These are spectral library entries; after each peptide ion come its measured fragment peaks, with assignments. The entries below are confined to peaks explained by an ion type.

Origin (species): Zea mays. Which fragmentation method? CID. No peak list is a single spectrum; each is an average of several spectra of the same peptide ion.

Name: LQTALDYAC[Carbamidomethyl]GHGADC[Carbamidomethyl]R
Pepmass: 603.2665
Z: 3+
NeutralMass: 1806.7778
peak_mz: [300.149, 335.142, 343.192, 401.196, 502.189, 578.226, 583.718, 597.252, 597.587, 641.229, 697.773, 715.283, 733.289, 772.303, 774.808, 775.307, 783.813, 839.327, 847.842, 932.331, 1003.370, 1166.425, 1281.458]
int: [4, 28, 12, 11, 12, 34, 29, 8, 10, 41, 44, 17, 46, 31, 10, 12, 100, 21, 11, 28, 22, 11, 8]
assignment: ["internal ALD", "y_2", "b_3", "internal TALD", "y_9^2", "y_5", "y_10^2", "precursor-H2O^3", "precursor-NH3^3", "y_11^2", "y_12^2", "y_6", "y_13^2", "y_7", "y_14-H2O^2", "y_14-NH3^2", "y_14^2", "y_15-NH3^2", "y_15^2", "y_8", "y_9", "y_10", "y_11"]
Confidence: very high

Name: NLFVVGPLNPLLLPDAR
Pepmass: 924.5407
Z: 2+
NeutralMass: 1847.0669
peak_mz: [261.154, 347.199, 375.198, 458.228, 474.262, 571.310, 573.330, 613.323, 630.351, 638.361, 737.432, 810.962, 840.492, 894.526, 1008.569, 1218.702, 1275.731, 1276.717, 1374.795]
int: [9, 13, 76, 95, 100, 90, 48, 35, 34, 17, 14, 28, 13, 82, 22, 55, 60, 39, 16]
assignment: ["internal LF", "a_3", "b_3", "y_4", "b_4", "y_5", "b_5", "b_6-NH3", "b_6", "y_12^2", "y_14^2", "y_15^2", "b_8", "y_8", "y_9", "y_11", "y_12", "y_12 M+1", "y_13"]
Confidence: very high

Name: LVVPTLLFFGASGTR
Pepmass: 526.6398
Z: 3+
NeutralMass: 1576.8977
peak_mz: [213.157, 312.188, 312.219, 316.153, 352.158, 403.180, 420.213, 425.270, 491.246, 510.335, 530.259, 548.270, 572.332, 605.392, 623.405, 695.340, 736.483, 824.405, 842.405, 883.544, 955.474, 1068.566, 1169.604]
int: [8, 5, 8, 5, 6, 3, 13, 17, 28, 4, 7, 100, 8, 9, 14, 58, 16, 4, 39, 8, 13, 7, 4]
assignment: ["b_2", "internal PTL", "b_3", "y_3-NH3", "internal FFG", "y_4-NH3", "y_4", "internal PTLL", "y_5", "b_5", "y_6-H2O", "y_6", "internal PTLLF", "b_6-H2O", "b_6", "y_7", "b_7", "y_8-H2O", "y_8", "b_8", "y_9", "y_10", "y_11"]
Confidence: very high

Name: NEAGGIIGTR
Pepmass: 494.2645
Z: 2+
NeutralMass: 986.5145
peak_mz: [216.094, 226.077, 244.088, 271.171, 297.113, 298.097, 299.164, 315.124, 316.155, 333.181, 412.139, 429.165, 429.237, 446.264, 485.745, 514.252, 542.248, 559.347, 616.368, 655.378, 656.365, 673.389, 726.414, 727.401, 744.425, 855.456, 873.467]
int: [5, 2, 8, 1, 2, 3, 1, 5, 2, 11, 2, 2, 3, 22, 2, 1, 1, 8, 17, 2, 2, 83, 2, 2, 100, 3, 6]
assignment: ["a_2", "b_2-H2O", "b_2", "y_5-H2O^2", "b_3-H2O", "b_3-NH3", "internal AGGI", "b_3", "y_3-NH3", "y_3", "b_5-NH3", "b_5", "y_4-NH3", "y_4", "precursor-NH3^2", "a_6", "b_6", "y_5", "y_6", "y_7-H2O", "y_7-NH3", "y_7", "y_8-H2O", "y_8-NH3", "y_8", "y_9-H2O", "y_9"]
Confidence: very high

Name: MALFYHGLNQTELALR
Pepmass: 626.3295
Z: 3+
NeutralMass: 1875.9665
peak_mz: [288.192, 406.723, 463.235, 584.352, 601.368, 617.329, 638.797, 702.406, 707.865, 750.869, 763.375, 772.878, 773.391, 781.395, 820.390, 828.929, 837.940, 838.450, 864.451, 873.462, 933.475, 944.516, 1097.582, 1114.604]
int: [16, 14, 8, 8, 21, 21, 14, 36, 16, 9, 14, 20, 15, 34, 8, 10, 87, 100, 15, 76, 10, 10, 10, 30]
assignment: ["y_2", "y_7-H2O^2", "b_4", "y_5-NH3", "y_5", "y_11-H2O^2", "b_11^2", "y_6", "y_12^2", "b_13-H2O^2", "b_6", "y_13-NH3^2", "y_13-NH3^2 M+1", "y_13^2", "b_7", "y_14-H2O^2", "y_14^2", "y_14^2 M+1", "y_15-H2O^2", "y_15^2", "b_8", "y_8", "y_10-NH3", "y_10"]
Confidence: very high